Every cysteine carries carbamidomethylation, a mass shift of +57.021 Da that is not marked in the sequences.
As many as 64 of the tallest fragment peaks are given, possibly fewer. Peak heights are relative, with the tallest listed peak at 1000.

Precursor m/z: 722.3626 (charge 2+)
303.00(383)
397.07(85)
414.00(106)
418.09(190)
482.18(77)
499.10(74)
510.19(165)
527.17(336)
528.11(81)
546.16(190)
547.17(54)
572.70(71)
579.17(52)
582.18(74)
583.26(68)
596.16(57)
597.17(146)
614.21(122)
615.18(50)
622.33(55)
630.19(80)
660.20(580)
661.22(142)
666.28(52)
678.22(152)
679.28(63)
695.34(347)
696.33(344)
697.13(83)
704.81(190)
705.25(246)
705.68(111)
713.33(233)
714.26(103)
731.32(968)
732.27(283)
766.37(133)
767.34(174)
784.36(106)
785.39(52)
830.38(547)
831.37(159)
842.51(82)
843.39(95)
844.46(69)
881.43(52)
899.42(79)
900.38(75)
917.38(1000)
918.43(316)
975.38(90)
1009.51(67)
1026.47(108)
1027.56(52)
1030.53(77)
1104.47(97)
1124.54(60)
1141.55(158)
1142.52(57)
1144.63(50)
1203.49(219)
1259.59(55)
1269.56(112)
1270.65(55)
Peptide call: ALDNLSVANQDQR
Assignment confidence: 99%
Calculated monoisotopic mass: 1442.7114 Da
Intensity explained: 75%
Observed mass: 1442.711 Da
Residues the ladder does not order: A1-L2
Annotated peaks: y8 = 917.38 | y6 = 731.32 | y5 = 660.20 | y7 = 830.38 | y2 = 303.00 | b7-H2O = 695.34 | b5 = 527.17 | y8 M+1 = 918.43 | y6 M+1 = 732.27 | y3 = 418.09 | y4 = 546.16 | b8-NH3 = 767.34 | b5-NH3 = 510.19 | y7 M+1 = 831.37 | b11 = 1141.55 | b6-NH3 = 597.17 | y5 M+1 = 661.22 | b8-H2O = 766.37 | b6 = 614.21 | b12 = 1269.56 | b10 = 1026.47 | b8 = 784.36 | b4 = 414.00 | b4-NH3 = 397.07 | b5 M+1 = 528.11 | y11^2 = 630.19 | y8-H2O = 899.42 | y9 = 1030.53 | a5 = 499.10 | y10^2 = 572.70 | b10-NH3 = 1009.51 | b11-NH3 = 1124.54 | b11 M+1 = 1142.52 | b6-H2O = 596.16 | b12 M+1 = 1270.65 | y11 = 1259.59 | y4 M+1 = 547.17 | b10 M+1 = 1027.56 | b8 M+1 = 785.39 | b9-NH3 = 881.43 | b6 M+1 = 615.18

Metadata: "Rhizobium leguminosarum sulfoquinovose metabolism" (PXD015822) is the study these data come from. The sample was prepared from Rhizobium cf. leguminosarum. Conditions of this sample: material: whole cell lysate; treatment: sulfoquinovose. Digestion was done with trypsin. The mass spectrometer used was LTQ Orbitrap Elite, with CID as the fragmentation method. Fragment m/z values are accurate only to about 0.5.